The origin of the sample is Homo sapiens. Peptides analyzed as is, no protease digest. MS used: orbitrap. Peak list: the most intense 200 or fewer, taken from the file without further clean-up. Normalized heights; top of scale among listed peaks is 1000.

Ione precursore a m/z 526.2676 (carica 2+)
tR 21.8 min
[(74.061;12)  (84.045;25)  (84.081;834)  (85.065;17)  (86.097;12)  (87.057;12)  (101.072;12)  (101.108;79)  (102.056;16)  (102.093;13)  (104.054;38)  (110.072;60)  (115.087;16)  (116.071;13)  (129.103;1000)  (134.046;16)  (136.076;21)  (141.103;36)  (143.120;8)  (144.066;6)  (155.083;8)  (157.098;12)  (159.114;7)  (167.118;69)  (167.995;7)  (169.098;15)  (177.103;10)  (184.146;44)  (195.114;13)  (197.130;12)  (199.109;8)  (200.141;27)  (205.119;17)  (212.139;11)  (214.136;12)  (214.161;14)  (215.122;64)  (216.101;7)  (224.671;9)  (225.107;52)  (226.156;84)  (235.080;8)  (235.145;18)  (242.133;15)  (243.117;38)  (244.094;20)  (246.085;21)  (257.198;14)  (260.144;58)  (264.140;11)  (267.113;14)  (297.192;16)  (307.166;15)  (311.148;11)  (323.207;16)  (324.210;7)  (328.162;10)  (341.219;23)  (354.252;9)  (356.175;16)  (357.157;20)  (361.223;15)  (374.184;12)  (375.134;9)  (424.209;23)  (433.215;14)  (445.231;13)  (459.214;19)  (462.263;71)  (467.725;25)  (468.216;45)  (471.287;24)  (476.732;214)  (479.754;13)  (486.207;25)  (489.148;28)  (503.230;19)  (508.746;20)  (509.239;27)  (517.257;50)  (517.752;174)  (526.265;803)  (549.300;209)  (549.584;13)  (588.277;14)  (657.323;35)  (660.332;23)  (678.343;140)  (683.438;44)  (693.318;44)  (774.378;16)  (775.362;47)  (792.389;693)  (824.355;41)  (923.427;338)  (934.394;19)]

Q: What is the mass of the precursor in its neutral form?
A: Neutral mass = 2 × (m/z − 1.00728) = 1050.521 Da.

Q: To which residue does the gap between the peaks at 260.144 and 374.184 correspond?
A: The separation is 114.040, consistent with asparagine (N) at residue mass 114.043.

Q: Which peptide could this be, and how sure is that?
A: KMNESTRSV
Confidence: 99%

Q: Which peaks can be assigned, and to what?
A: 74.061 immonium T, 84.045 immonium E-H2O, 84.081 immonium K-NH3, 87.057 immonium N, 101.108 a1, 102.056 immonium E, 104.054 immonium M, 205.119 y2, 242.133 b2-H2O, 243.117 b2-NH3, 260.144 b2, 356.175 b3-H2O, 357.157 b3-NH3, 361.223 y3, 374.184 b3, 375.134 internal-MNE, 424.209 b7^2+, 459.214 b8-NH3^2+, 462.263 y4, 467.725 b8^2+, 486.207 b4-NH3, 503.230 b4, 517.257 prec-H2O^2+, 517.752 prec-NH3^2+, 526.265 prec^2+, 549.300 y5, 660.332 y6-H2O, 678.343 y6, 774.378 y7-H2O, 775.362 y7-NH3, 792.389 y7, 923.427 y8

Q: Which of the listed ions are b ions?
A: b2, b3, b4, b7 and b8.

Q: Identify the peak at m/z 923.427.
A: It is y8 at m/z 923.427: the last 8 residues (MNESTRSV), charge 1+.